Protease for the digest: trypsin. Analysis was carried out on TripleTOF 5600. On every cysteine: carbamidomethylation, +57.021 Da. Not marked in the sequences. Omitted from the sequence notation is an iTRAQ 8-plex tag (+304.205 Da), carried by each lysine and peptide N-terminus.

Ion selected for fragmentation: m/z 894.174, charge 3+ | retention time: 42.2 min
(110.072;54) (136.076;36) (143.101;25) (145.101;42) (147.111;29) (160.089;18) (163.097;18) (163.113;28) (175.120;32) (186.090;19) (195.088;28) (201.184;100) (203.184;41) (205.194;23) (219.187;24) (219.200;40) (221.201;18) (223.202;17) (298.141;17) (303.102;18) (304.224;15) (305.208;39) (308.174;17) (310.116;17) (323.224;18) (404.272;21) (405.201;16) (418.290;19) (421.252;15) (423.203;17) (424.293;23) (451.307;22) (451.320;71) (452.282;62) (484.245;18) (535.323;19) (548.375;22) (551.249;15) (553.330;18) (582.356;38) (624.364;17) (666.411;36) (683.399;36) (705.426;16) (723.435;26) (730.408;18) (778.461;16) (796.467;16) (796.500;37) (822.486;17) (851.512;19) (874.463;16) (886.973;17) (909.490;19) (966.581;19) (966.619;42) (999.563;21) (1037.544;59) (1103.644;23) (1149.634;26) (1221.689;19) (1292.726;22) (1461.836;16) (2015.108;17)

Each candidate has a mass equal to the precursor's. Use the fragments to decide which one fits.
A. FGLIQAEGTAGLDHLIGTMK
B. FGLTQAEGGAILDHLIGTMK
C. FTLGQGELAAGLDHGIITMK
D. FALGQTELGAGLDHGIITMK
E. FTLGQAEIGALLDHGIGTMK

C. b and y ions matched: 11 for A, 8 for B, 17 for C, 11 for D and 12 for E.

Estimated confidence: near certain, 99%
Assignments: 451.320 (y(1) +K), 582.356 (y(2) +M), 683.399 (y(3) +T), 796.500 (y(4) +I), 966.581 (y(6) +GI), 1103.644 (y(7) +H), 730.408 (y(11)^2), 822.486 (y(13)^2 +LA), 2015.108 (y(17)), 452.282 (b(1) +F), 553.330 (b(2) +T), 666.411 (b(3) +L), 723.435 (b(4) +G), 1037.544 (b(7) +QGE), 1221.689 (b(9) +LA), 1292.726 (b(10) +A), 999.563 (b(17)^2), 535.323 (b(2)-H2O), 705.426 (b(4)-H2O), 424.293 (a(1)), 308.174 (HGI internal), 310.116 (DHG internal), 423.203 (GLDH internal), 110.072 (H immonium)